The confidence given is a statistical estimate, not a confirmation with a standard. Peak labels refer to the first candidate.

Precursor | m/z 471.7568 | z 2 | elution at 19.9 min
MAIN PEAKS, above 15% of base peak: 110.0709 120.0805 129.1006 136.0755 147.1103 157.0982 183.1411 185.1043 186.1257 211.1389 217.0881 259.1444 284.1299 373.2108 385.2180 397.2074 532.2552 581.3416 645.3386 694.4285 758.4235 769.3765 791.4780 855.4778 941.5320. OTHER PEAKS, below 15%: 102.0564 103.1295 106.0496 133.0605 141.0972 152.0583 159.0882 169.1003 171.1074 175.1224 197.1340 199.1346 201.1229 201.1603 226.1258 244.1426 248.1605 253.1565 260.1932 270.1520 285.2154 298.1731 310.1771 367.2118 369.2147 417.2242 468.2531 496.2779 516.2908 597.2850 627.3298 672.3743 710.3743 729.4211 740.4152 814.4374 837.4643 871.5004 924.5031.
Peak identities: y1 at 147.1103, y2 at 248.1605, y3 at 385.2180, y4 at 532.2552, y5 at 645.3386, y6 at 758.4235, y7 at 855.4778, b3 at 298.1731, y1-H2O at 129.1006, y3-H2O at 367.2118, y4-CH4SO at 468.2531, y5-CH4SO at 581.3416, y5-H2O at 627.3298, y6-CH4SO at 694.4285, y6-H2O at 740.4152, y7-CH4SO at 791.4780, y7-H2O at 837.4643, a2 at 157.0982, imm H at 110.0709
First choice: SPLLM[Oxidation]HTK
P(correct): 0.99
Formula: C41H71N11O12S
Calculated monoisotopic mass: 941.5004 Da
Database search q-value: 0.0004
Observed mass: 941.499 Da
Specificity: one end was not made by the enzyme
Order not shown by the fragments: none

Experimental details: The peptides come from proteins digested with trypsin.